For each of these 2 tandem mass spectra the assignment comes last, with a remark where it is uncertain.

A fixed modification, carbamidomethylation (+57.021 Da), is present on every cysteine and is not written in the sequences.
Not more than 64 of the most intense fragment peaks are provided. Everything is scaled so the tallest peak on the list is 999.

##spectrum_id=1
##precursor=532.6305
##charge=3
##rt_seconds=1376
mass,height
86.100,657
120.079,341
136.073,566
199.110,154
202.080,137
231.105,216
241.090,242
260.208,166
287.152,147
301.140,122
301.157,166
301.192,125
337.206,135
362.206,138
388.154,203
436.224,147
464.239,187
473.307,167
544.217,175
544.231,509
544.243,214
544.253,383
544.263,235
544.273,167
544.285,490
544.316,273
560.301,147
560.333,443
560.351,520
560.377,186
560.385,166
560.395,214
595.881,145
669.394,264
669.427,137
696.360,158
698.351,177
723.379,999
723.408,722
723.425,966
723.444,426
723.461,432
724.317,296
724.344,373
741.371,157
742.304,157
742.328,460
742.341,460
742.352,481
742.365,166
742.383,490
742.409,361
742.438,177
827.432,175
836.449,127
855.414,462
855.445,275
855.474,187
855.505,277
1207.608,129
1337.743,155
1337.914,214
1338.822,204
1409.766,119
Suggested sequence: EEFRPTIYSNVIK, 0.85
Mods: none
Residues the ladder does not order: F3-I7, N10-K13
Fragment assignments: F immonium at 120.079, Y immonium at 136.073, a2 at 231.105, b2-H2O at 241.090, y6^2 at 362.206, b3-H2O at 388.154, y4 at 473.307, b4-H2O at 544.253, y5 at 560.333, y11^2 at 669.394, y6 at 723.408, b6-H2O at 742.352, b7-H2O at 855.445, y11 at 1337.743

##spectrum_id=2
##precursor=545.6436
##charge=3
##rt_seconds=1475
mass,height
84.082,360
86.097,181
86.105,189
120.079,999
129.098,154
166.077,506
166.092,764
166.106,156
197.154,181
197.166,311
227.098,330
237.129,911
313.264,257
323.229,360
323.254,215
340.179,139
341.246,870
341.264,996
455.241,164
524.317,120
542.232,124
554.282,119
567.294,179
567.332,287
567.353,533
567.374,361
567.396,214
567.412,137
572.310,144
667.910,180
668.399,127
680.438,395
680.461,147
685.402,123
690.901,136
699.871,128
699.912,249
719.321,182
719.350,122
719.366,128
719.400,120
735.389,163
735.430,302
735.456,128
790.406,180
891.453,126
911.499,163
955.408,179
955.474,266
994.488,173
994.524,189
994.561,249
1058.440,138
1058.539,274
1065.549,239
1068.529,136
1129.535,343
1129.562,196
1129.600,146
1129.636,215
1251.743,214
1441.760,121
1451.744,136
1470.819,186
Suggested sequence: unassigned

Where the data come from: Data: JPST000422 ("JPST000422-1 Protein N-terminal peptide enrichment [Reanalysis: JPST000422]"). HEK293T lysate in PTS buffer, TrypN digestion, SDB StageTip desalting; SCX HPLC (BioIEX) KCl gradient at pH 2.6, 1-min fractions; C18 nanoLC-MS/MS on Orbitrap Fusion Lumos, HCD top10. Sample details: run type: fraction series; organism: Homo sapiens; strain: HEK293T; material: cells; extract: TrypN digest, SCX salt gradient fractionation; fraction: SCX fraction 31. Enzyme: trypsin. The instrument was Orbitrap Fusion Lumos.